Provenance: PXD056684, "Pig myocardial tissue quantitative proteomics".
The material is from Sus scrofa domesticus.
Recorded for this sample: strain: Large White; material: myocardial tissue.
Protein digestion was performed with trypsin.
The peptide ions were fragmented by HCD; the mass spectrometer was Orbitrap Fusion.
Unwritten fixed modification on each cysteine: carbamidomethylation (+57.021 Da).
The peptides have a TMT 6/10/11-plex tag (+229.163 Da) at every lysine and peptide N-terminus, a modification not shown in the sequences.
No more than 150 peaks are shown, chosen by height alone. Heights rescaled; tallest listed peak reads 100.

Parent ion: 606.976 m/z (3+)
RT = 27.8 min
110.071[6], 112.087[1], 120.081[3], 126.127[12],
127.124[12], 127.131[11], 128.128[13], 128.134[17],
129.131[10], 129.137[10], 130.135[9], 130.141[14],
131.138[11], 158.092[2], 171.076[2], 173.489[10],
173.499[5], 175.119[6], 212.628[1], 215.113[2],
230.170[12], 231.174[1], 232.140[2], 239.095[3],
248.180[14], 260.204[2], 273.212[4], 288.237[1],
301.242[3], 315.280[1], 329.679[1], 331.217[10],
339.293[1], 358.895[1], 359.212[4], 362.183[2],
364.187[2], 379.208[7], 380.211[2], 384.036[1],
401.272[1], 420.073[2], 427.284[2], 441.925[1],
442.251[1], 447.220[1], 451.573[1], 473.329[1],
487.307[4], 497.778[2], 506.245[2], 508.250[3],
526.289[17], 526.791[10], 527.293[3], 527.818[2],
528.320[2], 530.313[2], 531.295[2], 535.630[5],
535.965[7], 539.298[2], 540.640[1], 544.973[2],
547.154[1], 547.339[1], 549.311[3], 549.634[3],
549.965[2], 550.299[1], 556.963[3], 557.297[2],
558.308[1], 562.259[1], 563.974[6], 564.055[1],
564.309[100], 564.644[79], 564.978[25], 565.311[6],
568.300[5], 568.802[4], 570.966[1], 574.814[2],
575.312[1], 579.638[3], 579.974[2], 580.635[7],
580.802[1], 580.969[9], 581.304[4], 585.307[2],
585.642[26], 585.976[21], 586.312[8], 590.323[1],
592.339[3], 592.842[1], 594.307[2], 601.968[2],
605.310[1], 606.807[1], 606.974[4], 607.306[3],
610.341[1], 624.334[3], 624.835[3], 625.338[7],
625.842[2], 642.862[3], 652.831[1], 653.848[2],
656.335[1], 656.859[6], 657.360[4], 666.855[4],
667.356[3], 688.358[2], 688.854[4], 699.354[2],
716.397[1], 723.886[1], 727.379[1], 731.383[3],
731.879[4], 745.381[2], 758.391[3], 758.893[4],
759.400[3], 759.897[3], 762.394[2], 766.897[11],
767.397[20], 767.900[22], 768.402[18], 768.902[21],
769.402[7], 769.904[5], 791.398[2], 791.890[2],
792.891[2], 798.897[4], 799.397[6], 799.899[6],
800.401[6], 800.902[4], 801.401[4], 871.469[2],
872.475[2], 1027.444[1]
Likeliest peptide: EM(+15.99)ATM(+15.99)KEEFGR (probable, 90%)
Modifications: oxidation on M2 and oxidation on M5
Calculated mass: 1817.9058 Da
Matched intensity: 28%
Backbone bonds with an ion: 7 of 10
Precursor neutral mass: 1817.906 Da
Order not fixed by the main ion series: A3-M5, K6-E7
What each peak is: p-CH4SO^3 (585.642); p-CH4SO^3 iso1 (585.976); reporter (128.134); reporter (130.141); reporter (128.128); reporter (126.127); tag ion (230.170); reporter (127.124); reporter (131.138); reporter (127.131); reporter (129.131); reporter (129.137); a1 (331.217); reporter (130.135); p-CH4SO^3 iso2 (586.312); y3 (379.208); y1 (175.119); b1 (359.212); p^3 (606.974); immonium F (120.081); y4 (508.250); p^3 iso1 (607.306); y1-NH3 (158.092); y6^2 (497.778); b2 (506.245); y3-NH3 (362.183); y2-NH3 (215.113); y2 (232.140); y3 iso1 (380.211); b7^2 (656.335); immonium R-NH3 (112.087); b2-CH4SO (442.251); tag ion iso1 (231.174)